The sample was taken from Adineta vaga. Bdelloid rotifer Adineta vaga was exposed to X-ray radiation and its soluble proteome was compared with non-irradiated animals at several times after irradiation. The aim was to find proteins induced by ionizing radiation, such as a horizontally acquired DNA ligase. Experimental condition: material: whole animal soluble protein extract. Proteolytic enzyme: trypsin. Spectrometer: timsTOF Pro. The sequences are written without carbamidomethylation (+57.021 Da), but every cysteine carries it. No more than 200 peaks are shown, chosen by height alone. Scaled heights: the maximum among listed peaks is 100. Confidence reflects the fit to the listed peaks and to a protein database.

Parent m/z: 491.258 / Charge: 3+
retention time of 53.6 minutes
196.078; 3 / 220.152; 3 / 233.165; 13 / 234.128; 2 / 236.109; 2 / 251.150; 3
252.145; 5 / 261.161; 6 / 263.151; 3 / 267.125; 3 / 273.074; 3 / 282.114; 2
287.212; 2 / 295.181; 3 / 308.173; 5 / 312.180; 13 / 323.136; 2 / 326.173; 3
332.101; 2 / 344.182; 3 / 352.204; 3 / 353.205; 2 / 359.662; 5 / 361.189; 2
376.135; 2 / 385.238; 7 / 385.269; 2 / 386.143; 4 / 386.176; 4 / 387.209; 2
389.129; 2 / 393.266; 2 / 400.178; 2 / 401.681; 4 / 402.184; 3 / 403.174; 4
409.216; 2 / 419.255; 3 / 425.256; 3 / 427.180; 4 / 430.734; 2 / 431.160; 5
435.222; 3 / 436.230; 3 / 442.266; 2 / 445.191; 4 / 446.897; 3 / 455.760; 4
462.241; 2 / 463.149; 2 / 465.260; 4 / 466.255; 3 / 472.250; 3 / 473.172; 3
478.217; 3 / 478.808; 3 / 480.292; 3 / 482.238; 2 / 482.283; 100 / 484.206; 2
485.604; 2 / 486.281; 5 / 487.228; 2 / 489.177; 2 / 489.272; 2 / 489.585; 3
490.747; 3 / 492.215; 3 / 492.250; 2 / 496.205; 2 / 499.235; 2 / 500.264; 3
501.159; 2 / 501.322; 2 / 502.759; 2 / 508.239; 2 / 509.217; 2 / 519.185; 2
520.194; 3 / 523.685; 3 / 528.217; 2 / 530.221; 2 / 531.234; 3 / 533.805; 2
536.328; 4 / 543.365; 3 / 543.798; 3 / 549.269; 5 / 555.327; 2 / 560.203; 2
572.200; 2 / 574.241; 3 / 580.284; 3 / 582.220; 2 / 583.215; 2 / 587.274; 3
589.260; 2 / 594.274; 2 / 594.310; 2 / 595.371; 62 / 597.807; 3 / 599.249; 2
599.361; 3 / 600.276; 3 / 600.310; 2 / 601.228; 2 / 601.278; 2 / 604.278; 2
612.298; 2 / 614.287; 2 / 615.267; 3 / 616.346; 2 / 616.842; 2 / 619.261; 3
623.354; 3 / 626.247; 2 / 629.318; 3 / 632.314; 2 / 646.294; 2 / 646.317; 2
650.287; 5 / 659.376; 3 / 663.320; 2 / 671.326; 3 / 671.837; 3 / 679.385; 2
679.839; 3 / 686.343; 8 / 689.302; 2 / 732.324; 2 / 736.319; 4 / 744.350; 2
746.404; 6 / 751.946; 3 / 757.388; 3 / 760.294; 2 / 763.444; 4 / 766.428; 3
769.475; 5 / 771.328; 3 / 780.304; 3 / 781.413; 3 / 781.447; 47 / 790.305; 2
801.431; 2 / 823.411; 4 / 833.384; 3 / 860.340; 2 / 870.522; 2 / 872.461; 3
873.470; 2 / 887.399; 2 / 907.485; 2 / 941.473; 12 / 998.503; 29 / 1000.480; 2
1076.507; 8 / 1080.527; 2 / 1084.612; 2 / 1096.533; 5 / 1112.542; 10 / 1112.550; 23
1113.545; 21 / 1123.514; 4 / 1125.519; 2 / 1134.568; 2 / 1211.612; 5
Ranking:
* IFVNGCWIGIHR	high
Chemical formula: C68H102N20O15S
Calculated monoisotopic mass: 1470.7554 Da
Bonds covered: 10 of 11
Neutral mass: 1470.752 Da
Order not fixed by the main ion series: H11-R12
Explained peaks:
312.180	y2
425.256	y3
482.283	y4
595.371	y5
781.447	y6
941.473	y7
998.503	y8
1112.542	y9
1211.612	y10
679.839	y11^2
261.161	b2
465.260	y4-17
597.807	y10-17^2
671.326	y11-17^2
233.165	a2
251.150	internal IH
308.173	internal GIH
332.101	internal NGC
361.189	internal FVN